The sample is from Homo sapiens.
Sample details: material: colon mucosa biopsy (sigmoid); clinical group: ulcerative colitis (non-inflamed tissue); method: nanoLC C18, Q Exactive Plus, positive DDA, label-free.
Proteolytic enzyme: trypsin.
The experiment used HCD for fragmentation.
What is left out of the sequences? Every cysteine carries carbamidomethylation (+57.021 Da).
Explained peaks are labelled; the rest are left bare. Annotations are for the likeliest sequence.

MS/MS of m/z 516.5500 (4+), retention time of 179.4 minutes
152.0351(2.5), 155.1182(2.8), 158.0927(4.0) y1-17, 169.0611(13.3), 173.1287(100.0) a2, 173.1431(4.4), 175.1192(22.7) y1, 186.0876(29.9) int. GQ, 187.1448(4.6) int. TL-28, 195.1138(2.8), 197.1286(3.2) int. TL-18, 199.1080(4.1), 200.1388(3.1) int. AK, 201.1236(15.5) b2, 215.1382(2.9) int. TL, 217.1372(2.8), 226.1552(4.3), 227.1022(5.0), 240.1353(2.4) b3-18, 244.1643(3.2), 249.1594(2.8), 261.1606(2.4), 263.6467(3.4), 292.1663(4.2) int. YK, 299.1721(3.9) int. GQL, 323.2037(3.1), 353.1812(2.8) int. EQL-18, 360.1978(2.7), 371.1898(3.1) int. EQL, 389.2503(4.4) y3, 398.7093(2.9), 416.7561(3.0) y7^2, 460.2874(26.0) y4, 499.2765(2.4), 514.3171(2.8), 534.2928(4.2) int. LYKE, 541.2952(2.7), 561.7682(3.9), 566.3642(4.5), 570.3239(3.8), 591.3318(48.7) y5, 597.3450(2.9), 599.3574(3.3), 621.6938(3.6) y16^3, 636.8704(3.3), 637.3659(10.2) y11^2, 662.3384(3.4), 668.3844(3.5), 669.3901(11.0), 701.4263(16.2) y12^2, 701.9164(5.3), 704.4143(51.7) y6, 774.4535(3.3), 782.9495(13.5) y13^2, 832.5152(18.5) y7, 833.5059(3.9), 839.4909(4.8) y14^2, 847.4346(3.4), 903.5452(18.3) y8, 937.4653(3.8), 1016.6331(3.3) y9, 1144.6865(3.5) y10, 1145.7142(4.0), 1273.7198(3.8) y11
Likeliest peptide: TVGQLYKEQLAKLMATLR - firm
Chemical formula: C92H159N25O26S
Calculated monoisotopic mass: 2062.1609 Da
Share of listed intensity explained: 76%
Bond coverage: 14 of 17
Protein: Myosin-9 (MYH9, P35579)
Protein's organism: Homo sapiens
Precursor neutral mass: 2062.171 Da